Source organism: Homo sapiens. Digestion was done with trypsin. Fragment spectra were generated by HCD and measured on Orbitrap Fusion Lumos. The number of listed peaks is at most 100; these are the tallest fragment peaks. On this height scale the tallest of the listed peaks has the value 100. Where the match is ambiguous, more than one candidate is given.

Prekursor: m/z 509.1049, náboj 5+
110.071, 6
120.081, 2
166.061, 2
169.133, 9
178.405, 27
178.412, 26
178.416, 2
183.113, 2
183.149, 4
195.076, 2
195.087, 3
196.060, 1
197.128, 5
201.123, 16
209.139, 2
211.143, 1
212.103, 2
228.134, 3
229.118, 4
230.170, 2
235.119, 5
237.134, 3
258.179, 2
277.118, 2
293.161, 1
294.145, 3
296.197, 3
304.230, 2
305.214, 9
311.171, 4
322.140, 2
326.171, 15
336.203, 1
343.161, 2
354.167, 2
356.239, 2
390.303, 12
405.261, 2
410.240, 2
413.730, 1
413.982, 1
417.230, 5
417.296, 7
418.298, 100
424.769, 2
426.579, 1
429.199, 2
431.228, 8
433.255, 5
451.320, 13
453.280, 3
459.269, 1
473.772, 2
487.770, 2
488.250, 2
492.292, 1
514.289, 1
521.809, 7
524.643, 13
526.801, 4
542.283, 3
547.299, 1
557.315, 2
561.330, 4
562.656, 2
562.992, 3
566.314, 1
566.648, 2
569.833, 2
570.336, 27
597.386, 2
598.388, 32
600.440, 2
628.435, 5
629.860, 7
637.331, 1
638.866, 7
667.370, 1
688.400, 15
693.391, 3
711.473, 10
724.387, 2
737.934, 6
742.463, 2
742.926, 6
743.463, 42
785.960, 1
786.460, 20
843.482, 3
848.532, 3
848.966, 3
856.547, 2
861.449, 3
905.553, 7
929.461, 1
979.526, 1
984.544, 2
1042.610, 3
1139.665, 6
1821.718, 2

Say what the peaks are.
y1 +K[+304.2071] = 451.320; y2 +F = 598.388; y3 +I = 711.473; y3++ = 356.239; y4 +H = 848.532; y4++ = 424.769; y5 +G = 905.553; y5++ = 453.280; y6 +H = 1042.610; y6++ = 521.809; y7 +P = 1139.665; y7++ = 570.336; y8++ +H = 638.866; y9++ +V = 688.400; y9+++ = 459.269; y10++ +V = 737.934; y10+++ = 492.292; y11++ +P = 786.460; y11+++ = 524.643; y12++ +N = 843.482; y12+++ = 562.656; b1 +[+304.2071]-L = 418.298; b3 +PL = 628.435; b4 +D = 743.463; b5 +I = 856.547; a1 = 390.303; a3 = 600.440; internal PV-CO = 169.133; internal PL-CO = 183.149; internal HG = 195.087; internal PV = 197.128; internal LD-CO = 201.123; internal VH-CO = 209.139; internal PL = 211.143; internal NP = 212.103; internal IN = 228.134; internal LD = 229.118; internal HP = 235.119; internal VH = 237.134; internal PVV = 296.197; internal NPV = 311.171; internal PLD = 326.171; internal VVH = 336.203; internal DIN = 343.161; internal NPVV = 410.240; internal HPHG = 429.199; internal PVVH = 433.255; internal PHGHI = 542.283; internal PVVHPH = 667.370; imm H = 110.071; imm F = 120.081; cleaved tag = 305.214; y12+++ M+1 = 562.992

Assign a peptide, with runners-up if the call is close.
[+304.2071]-LPLDINPVVHPHGHIFK[+304.2071] 0.99

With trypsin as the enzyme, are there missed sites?
Missed sites: 0.

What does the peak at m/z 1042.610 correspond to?
The ion observed at m/z 1042.610 is y6. It represents the last 6 residues (HGHIFK), charge 1+.